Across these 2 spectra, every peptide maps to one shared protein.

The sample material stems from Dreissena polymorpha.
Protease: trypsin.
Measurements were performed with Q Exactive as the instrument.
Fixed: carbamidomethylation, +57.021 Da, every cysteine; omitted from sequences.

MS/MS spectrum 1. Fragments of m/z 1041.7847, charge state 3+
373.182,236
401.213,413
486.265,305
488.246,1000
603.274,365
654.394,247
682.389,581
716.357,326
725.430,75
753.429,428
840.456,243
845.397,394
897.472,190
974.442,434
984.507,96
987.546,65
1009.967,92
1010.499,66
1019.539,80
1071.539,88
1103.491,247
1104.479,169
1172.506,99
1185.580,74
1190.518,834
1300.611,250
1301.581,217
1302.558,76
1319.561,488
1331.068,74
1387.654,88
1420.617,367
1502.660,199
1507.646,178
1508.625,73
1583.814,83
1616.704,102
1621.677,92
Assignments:
y3 +PER: 401.213
y4 +S: 488.246
y5 +D: 603.274
y6 +L: 716.357
y7 +E: 845.397
y8 +E: 974.442
y9 +E: 1103.491
y10 +S: 1190.518
y11 +E: 1319.561
y12 +T: 1420.617
y13 +S: 1507.646
y14 +N: 1621.677
b3 +SER: 373.182
b4 +L: 486.265
b6 +PV: 682.389
b7 +A: 753.429
b8 +S: 840.456
b9 +G: 897.472
b10 +S: 984.507
b11 +S: 1071.539
b12 +N: 1185.580
b13 +D: 1300.611
b14 +S: 1387.654
b15 +D: 1502.660
b16 +N: 1616.704
y10-H2O: 1172.506
a6: 654.394
a7: 725.430
Top hit: SERLPVASGSSNDSDNSTESEEELDSPER
P(correct): 0.99

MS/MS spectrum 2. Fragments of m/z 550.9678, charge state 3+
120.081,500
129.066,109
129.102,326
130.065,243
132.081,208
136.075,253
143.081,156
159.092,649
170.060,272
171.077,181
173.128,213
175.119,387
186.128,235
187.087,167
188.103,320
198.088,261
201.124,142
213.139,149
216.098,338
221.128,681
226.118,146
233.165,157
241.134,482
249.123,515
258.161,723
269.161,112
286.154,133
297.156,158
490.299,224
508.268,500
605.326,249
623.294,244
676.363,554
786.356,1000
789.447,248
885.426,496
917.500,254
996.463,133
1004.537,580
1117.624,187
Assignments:
y4: 490.299
y5 +D: 605.326
y6 +A: 676.363
y7 +L: 789.447
y9 +GA: 917.500
y10 +S: 1004.537
y11 +L: 1117.624
b2 +WV: 286.154
y1-H2O: 129.102
a2: 258.161
int(SGA-H2O): 198.088
int(SGA): 216.098
Imm-F: 120.081
Imm-W: 159.092
Top hit: WVTFLSGALADTNKK
P(correct): 0.99

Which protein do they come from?
Serine/threonine-protein phosphatase 6 regulatory subunit 3 (DPMN_013024, A0A9D4N859).

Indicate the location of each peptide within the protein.
WVTFLSGALADTNKK (202-216), SERLPVASGSSNDSDNSTESEEELDSPER (348-376).

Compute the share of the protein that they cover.
That is 44 of 759 residues, so 6%.